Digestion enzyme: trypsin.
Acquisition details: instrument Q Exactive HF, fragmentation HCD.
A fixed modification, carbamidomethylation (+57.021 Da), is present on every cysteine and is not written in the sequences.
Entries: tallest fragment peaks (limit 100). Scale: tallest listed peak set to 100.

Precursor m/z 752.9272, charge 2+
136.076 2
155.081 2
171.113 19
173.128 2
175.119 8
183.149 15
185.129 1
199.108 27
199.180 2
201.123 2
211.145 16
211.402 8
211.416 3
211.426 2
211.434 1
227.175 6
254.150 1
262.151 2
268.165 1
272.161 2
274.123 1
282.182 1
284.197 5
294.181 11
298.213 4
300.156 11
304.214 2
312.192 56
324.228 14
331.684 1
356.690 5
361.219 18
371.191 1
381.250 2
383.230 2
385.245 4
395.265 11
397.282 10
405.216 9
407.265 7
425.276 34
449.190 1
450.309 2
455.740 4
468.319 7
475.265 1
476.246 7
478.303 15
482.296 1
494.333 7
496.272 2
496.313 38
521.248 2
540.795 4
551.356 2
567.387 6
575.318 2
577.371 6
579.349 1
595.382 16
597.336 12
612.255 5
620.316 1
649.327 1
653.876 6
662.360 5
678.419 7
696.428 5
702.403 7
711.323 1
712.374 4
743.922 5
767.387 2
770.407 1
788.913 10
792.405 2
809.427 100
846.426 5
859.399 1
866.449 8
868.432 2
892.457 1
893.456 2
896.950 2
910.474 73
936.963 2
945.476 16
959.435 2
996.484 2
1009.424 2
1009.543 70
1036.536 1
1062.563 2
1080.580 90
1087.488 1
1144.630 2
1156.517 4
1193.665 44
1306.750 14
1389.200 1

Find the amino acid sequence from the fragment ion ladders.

Charge 2+ and m/z 752.9272 put the neutral mass of the precursor at 1503.840 Da.

y series read C-terminus first; origin at water plus a proton (19.018):
y1 175.119: +156.101 = R
y2 262.151: +87.032 = S
y3 361.219: +99.068 = V
y4 476.246: +115.027 = D
y5 575.318: +99.072 = V
y6 712.374: +137.056 = H
y7 809.427: +97.053 = P
y8 910.474: +101.047 = T
y9 1009.543: +99.069 = V
y10 1080.580: +71.037 = A
y11 1193.665: +113.085 = L/I
y12 1306.750: +113.085 = L/I
Spacing between the final y ion and MH+: 198.10 = a mass that would fit P + T

b ladder (N-terminus first), start = proton (1.007):
b2 199.108: +198.101 = a mass that would fit P + T
b3 312.192: +113.084 = L/I
b4 425.276: +113.084 = L/I
b5 496.313: +71.037 = A
b6 595.382: +99.069 = V
b7 696.428: +101.046 = T
b 1144.630: +448.202 = residues not identified by this step
From the last b ion to the whole peptide (MH+ - H2O): 342.21 = residues not identified by this step

Result: [198.101]LLAVTPHVDVSR, incomplete where a mass is shown. L stands for leucine or isoleucine, which have the same mass.

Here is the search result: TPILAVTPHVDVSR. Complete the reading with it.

The gap of 198.101 is TP, calculated 198.100.
Whole peptide: calculated 1503.841 Da, measured 1503.840.

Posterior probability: 0.99
Assigned peaks: {"a2": 171.113, "int. VT-CO": 173.128, "y1": 175.119, "int. PI-CO": 183.149, "int. LA": 185.129, "b2": 199.108, "int. IL-CO": 199.180, "int. VT": 201.123, "int. PI": 211.145, "int. IL": 227.175, "int. AVT-H2O": 254.150, "y2": 262.151, "int. AVT": 272.161, "a3": 284.197, "b3-H2O": 294.181, "int. ILA": 298.213, "b3": 312.192, "int. PIL": 324.228, "y3": 361.219, "int. LAVT": 385.245, "int. PILA": 395.265, "a4": 397.282, "y7²⁺": 405.216, "b4-H2O": 407.265, "b4": 425.276, "y8²⁺": 455.740, "a5": 468.319, "y4": 476.246, "b5-H2O": 478.303, "int. PILAV": 494.333, "y9-H2O²⁺": 496.272, "b5": 496.313, "y10²⁺": 540.795, "a6": 567.387, "y5": 575.318, "b6-H2O": 577.371, "b6": 595.382, "y11²⁺": 597.336, "y12²⁺": 653.876, "b7-H2O": 678.419, "b7": 696.428, "y13²⁺": 702.403, "y6": 712.374, "parent-H2O²⁺": 743.922, "y7-NH3": 792.405, "y7": 809.427, "y8-H2O": 892.457, "y8-H2O+i": 893.456, "y8": 910.474, "y9": 1009.543, "y10-H2O": 1062.563, "y10": 1080.580, "b11": 1144.630, "y11": 1193.665, "y12": 1306.750}